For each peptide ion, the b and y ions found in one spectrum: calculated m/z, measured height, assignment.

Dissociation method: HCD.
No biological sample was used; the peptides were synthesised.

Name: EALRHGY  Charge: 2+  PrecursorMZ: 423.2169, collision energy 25
182.081 / 29.0 (y1); 201.087 / 21.0 (b2); 239.103 / 57.0 (y2); 332.680 / 100.0 (b6 2+); 358.696 / 50.0 (y6 2+); 376.162 / 25.0 (y3); 470.272 / 27.0 (b4); 532.263 / 33.0 (y4); 607.331 / 25.0 (b5); 645.347 / 54.0 (y5)
664.353 / 26.0 (b6); 716.384 / 19.0 (y6)

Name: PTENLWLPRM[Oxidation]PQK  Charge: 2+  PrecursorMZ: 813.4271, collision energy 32
199.108 / 20.0 (b2); 328.150 / 16.0 (b3); 372.224 / 16.0 (y3); 442.193 / 48.0 (b4); 555.277 / 40.0 (b5); 675.361 / 12.0 (y5); 741.357 / 16.0 (b6); 772.413 / 100.0 (y6); 854.441 / 20.0 (b7); 885.497 / 32.0 (y7)
1071.577 / 44.0 (y8); 1184.661 / 16.0 (y9); 1298.704 / 12.0 (y10)

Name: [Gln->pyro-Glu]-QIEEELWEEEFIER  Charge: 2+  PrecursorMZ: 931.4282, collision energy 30
175.119 / 12.0 (y1); 225.123 / 13.0 (b2); 304.162 / 22.0 (y2); 354.166 / 27.0 (b3); 417.246 / 12.0 (y3); 483.209 / 44.0 (b4); 564.314 / 22.0 (y4); 569.264 / 4.0 (y8 2+); 612.251 / 57.0 (b5); 693.357 / 19.0 (y5)
725.335 / 22.0 (b6); 822.399 / 39.0 (y6); 911.415 / 18.0 (b7); 951.442 / 65.0 (y7); 1137.521 / 100.0 (y8); 1250.605 / 42.0 (y9); 1379.648 / 10.0 (y10)

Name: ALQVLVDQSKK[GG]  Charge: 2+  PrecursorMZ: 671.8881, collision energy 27
185.128 / 17.0 (b2); 261.156 / 16.0 (y1); 313.187 / 91.0 (b3); 389.251 / 11.0 (y2); 412.255 / 58.0 (b4); 466.264 / 2.0 (y7 2+); 476.283 / 19.0 (y3); 515.798 / 2.0 (y8 2+); 525.340 / 33.0 (b5); 579.828 / 19.0 (y9 2+)
604.341 / 19.0 (y4); 624.408 / 14.0 (b6); 636.370 / 4.0 (y10 2+); 719.368 / 80.0 (y5); 739.435 / 3.0 (b7); 818.437 / 98.0 (y6); 867.493 / 2.0 (b8); 931.521 / 100.0 (y7); 954.525 / 2.0 (b9); 1030.589 / 53.0 (y8)
1082.620 / 1.0 (b10); 1158.648 / 8.0 (y9)

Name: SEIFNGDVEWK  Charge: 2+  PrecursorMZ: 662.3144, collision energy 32
147.113 / 9.0 (y1); 217.082 / 100.0 (b2); 330.166 / 21.0 (b3); 333.192 / 34.0 (y2); 462.235 / 14.0 (y3); 497.735 / 1.0 (y8 2+); 561.303 / 17.0 (y4); 676.330 / 5.0 (y5); 733.352 / 25.0 (y6); 847.394 / 51.0 (y7)
994.463 / 66.0 (y8); 1107.547 / 19.0 (y9)

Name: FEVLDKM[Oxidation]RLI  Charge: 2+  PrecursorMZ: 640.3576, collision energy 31
277.118 / 100.0 (b2); 376.187 / 41.2 (b3); 396.226 / 5.9 (y6 2+); 452.768 / 14.7 (y7 2+); 489.271 / 2.9 (b4); 502.302 / 50.0 (y8 2+); 518.268 / 14.7 (b8 2+); 548.323 / 8.8 (y4); 566.823 / 17.7 (y9 2+); 574.810 / 14.7 (b9 2+)
604.298 / 8.8 (b5); 676.417 / 20.6 (y5); 791.444 / 32.3 (y6); 904.528 / 35.3 (y7); 1003.597 / 17.7 (y8)

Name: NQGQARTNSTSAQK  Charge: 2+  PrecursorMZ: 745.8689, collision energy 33
147.113 / 100.0 (y1); 243.109 / 54.5 (b2); 275.171 / 45.5 (y2); 346.208 / 27.3 (y3); 428.189 / 18.2 (b4); 433.241 / 45.5 (y4); 624.818 / 45.5 (y12 2+); 655.327 / 18.2 (b6); 672.816 / 27.3 (b13 2+); 688.847 / 18.2 (y13 2+)
836.411 / 18.2 (y8); 870.418 / 27.3 (b8); 957.450 / 18.2 (b9); 1058.497 / 36.4 (b10); 1063.549 / 18.2 (y10); 1145.529 / 45.5 (b11); 1216.567 / 100.0 (b12); 1248.629 / 54.5 (y12); 1344.625 / 54.5 (b13)

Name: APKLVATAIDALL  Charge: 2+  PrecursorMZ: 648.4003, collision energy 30
132.102 / 7.0 (y1); 169.097 / 3.0 (b2); 245.186 / 34.0 (y2); 297.192 / 4.0 (b3); 316.223 / 2.0 (y3); 376.737 / 13.0 (b8 2+); 410.276 / 4.0 (b4); 431.250 / 2.0 (y4); 433.279 / 10.0 (b9 2+); 490.792 / 100.0 (b10 2+)
509.345 / 21.0 (b5); 526.311 / 23.0 (b11 2+); 580.382 / 13.0 (b6); 582.853 / 2.0 (b12 2+); 681.429 / 14.0 (b7); 752.466 / 30.0 (b8); 865.551 / 13.0 (b9); 980.578 / 22.0 (b10); 1051.615 / 66.0 (b11); 1164.699 / 4.0 (b12)

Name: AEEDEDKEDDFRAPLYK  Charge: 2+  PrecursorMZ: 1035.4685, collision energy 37
147.113 / 23.0 (y1); 201.087 / 87.0 (b2); 310.176 / 44.0 (y2); 330.130 / 13.0 (b3); 423.260 / 5.0 (y3); 445.157 / 13.0 (b4); 520.313 / 38.0 (y4); 591.350 / 12.0 (y5); 689.226 / 5.0 (b6); 691.359 / 10.0 (y11 2+)
747.451 / 16.0 (y6); 748.873 / 6.0 (y12 2+); 813.394 / 8.0 (y13 2+); 870.907 / 7.0 (y14 2+); 894.520 / 100.0 (y7); 935.429 / 7.0 (y15 2+); 946.364 / 9.0 (b8); 962.416 / 4.0 (b16 2+); 1009.547 / 31.0 (y8); 1061.391 / 8.0 (b9)
1124.573 / 34.0 (y9); 1176.417 / 12.0 (b10); 1253.616 / 60.0 (y10); 1381.711 / 22.0 (y11); 1496.738 / 18.0 (y12); 1869.850 / 4.0 (y15)

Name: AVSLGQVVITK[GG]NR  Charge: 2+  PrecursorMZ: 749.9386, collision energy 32
171.113 / 16.0 (b2); 175.119 / 6.0 (y1); 258.145 / 28.0 (b3); 289.162 / 7.0 (y2); 428.250 / 4.0 (b5); 531.300 / 12.0 (y3); 556.309 / 10.0 (b6); 632.347 / 45.0 (y4); 655.377 / 6.0 (b7); 745.432 / 57.0 (y5)
754.446 / 3.0 (b8); 844.500 / 100.0 (y6); 943.568 / 61.0 (y7); 1071.627 / 23.0 (y8); 1128.648 / 72.0 (y9); 1241.732 / 9.0 (y10); 1328.765 / 15.0 (y11)

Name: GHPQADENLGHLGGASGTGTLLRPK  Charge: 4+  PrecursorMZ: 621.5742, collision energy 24
195.088 / 51.0 (b2); 244.166 / 3.0 (y2); 313.721 / 2.0 (y5 2+); 364.245 / 2.0 (y6 2+); 392.756 / 5.0 (y7 2+); 400.267 / 3.0 (y3); 443.279 / 2.0 (y8 2+); 481.720 / 2.0 (b9 2+); 488.948 / 2.0 (y15 3+); 513.351 / 10.0 (y4)
578.760 / 5.0 (b11 2+); 583.664 / 1.0 (y18 3+); 606.263 / 1.0 (b6); 607.846 / 9.0 (y13 2+); 619.954 / 2.0 (b20 3+); 626.435 / 6.0 (y5); 626.678 / 2.0 (y19 3+); 635.302 / 5.0 (b12 2+); 664.388 / 5.0 (y14 2+); 688.699 / 2.0 (y21 3+)
727.482 / 3.0 (y6); 727.842 / 2.0 (b15 2+); 731.385 / 1.0 (y22 3+); 732.918 / 2.0 (y15 2+); 747.377 / 4.0 (b23 3+); 761.428 / 4.0 (y16 2+); 763.736 / 100.0 (y23 3+); 771.358 / 2.0 (b16 2+); 784.504 / 5.0 (y7); 799.869 / 4.0 (b17 2+)
849.349 / 1.0 (b8); 850.393 / 3.0 (b18 2+); 878.904 / 2.0 (b19 2+); 929.427 / 4.0 (b20 2+); 1032.545 / 3.0 (y21 2+)